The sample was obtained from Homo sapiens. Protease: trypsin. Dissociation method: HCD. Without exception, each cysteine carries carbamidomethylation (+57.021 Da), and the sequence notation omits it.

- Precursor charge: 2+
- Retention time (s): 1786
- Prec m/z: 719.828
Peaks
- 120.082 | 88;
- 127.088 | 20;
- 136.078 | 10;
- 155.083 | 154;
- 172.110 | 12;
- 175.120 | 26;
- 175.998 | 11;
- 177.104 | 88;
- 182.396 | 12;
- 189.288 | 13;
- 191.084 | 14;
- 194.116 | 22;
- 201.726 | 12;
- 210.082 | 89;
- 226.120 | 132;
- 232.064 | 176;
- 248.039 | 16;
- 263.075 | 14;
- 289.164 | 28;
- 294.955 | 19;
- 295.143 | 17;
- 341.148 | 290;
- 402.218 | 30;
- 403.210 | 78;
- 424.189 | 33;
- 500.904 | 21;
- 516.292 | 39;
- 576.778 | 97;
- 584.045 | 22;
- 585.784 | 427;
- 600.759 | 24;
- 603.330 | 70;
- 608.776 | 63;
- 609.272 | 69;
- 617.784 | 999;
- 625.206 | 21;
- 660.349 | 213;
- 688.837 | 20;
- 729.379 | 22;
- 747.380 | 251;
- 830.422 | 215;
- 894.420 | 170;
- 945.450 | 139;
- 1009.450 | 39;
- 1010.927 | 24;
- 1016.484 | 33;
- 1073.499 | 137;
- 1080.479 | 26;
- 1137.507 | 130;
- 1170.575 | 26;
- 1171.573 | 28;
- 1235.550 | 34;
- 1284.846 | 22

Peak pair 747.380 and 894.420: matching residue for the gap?
The distance between the peaks is 147.040, which fits the residue mass of methionine (M) with oxidation, 147.035.

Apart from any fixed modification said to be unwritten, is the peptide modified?
Yes, record oxidation on M7.

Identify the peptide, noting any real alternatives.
{"GFPGADM[Oxidation]SGSLNNR": "99%"}

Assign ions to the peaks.
ion	m/z
F immonium	120.08
internal PG-CO	127.09
internal PG	155.08
y1	175.12
a2	177.10
internal PGA	226.12
internal DM[Oxidation]	263.08
y2	289.16
internal PGAD	341.15
y3	403.21
y4	516.29
y12-CH4SO(2+)	585.78
y5	603.33
y12-H2O(2+)	608.78
y12-NH3(2+)	609.27
y12(2+)	617.78
y6	660.35
y7-H2O	729.38
y7	747.38
y8-CH4SO	830.42
y8	894.42
y9-CH4SO	945.45
y9	1009.45
y10-CH4SO	1016.48
y10	1080.48
y11	1137.51

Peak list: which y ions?
y1, y2, y3, y4, y5, y6, y7, y8, y9, y10, y11 and y12.

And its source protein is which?
Palmitoyltransferase ZDHHC23 (ZDHHC23, Q8IYP9), residues 223 to 236.

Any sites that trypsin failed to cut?
None present.